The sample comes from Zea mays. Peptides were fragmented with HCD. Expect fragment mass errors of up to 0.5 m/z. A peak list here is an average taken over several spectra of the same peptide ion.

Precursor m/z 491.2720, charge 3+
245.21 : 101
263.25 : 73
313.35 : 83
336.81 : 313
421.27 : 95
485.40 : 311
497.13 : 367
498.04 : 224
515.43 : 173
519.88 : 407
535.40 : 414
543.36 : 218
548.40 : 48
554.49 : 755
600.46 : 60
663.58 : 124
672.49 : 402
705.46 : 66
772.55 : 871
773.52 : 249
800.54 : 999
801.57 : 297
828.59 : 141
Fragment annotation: y5 535.40, y6 672.49, y6²⁺ 336.81, y8 828.59, b4 543.36, b7 800.54, b8³⁺ 313.35, b9²⁺ 519.88, b12²⁺ 663.58, b4-H2O²⁺ 263.25, b10-H2O²⁺ 554.49, a4 515.43, parent-H2O³⁺ 485.40, b7 isotope 801.57
Sequence: RVTWTGVHTSLSK
Confidence in the match: firm, 99%
Mods: none
Bonds covered: 6 of 12
Order not fixed by the main ion series: R1-W4, G6-V7, S10-S12